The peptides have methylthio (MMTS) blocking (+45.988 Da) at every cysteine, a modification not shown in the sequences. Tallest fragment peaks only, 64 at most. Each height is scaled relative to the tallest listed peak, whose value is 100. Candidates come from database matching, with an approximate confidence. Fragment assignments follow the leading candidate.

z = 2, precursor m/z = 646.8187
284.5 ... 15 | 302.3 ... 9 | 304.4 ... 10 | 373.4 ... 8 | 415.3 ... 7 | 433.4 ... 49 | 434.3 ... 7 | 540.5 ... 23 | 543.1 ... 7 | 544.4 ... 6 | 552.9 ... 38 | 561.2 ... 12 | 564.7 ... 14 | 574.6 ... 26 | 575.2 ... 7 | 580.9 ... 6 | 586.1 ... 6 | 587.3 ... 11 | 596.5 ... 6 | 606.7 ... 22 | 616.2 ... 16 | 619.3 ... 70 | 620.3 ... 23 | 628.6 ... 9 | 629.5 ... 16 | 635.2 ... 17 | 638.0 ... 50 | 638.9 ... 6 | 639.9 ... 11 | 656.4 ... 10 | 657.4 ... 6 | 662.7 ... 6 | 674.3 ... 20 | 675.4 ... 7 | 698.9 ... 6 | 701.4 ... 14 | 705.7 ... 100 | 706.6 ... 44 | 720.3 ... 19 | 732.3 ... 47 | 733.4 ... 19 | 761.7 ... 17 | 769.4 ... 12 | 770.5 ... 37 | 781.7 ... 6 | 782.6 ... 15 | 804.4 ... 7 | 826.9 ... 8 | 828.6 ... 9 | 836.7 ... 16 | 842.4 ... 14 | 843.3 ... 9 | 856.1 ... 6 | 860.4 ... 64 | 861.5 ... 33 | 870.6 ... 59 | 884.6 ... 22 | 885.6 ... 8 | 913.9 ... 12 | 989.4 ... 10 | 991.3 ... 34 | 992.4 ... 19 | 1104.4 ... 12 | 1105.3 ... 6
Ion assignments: 302.3 -> b3, 433.4 -> y3 or b4, 543.1 -> b5-H2O, 552.9 -> y8++, 561.2 -> b5, 596.5 -> y9++, 619.3 -> y4, 620.3 -> y4 isotope, 638.0 -> parent-H2O++, 656.4 -> b6-H2O, 674.3 -> b6, 675.4 -> b6 isotope, 732.3 -> y5, 733.4 -> y5 isotope, 842.4 -> b7-H2O or y6-H2O, 860.4 -> y6, 861.5 -> y6 isotope, 989.4 -> b8, 991.3 -> y7, 992.4 -> y7 isotope, 1104.4 -> y8, 1105.3 -> y8 isotope
Candidate: TSLMQLWEER
Assignment confidence: 99%
Could also be: nothing close
Mods: none
Theoretical neutral mass: 1291.6231 Da
Precursor error: -0.2 ppm
Bonds covered: 7 of 9
Organism: Bemisia tabaci
Neutral mass: 1291.623 Da

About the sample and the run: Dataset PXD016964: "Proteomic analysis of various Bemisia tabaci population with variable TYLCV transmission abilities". This sample is of Bemisia tabaci origin. Sample conditions: material: whole adult insects; medium: cotton seedlings. The peptides come from proteins digested with trypsin. What were the spectra measured on? LTQ Orbitrap Velos. Fragment masses are of low resolution, good to about 0.5 m/z.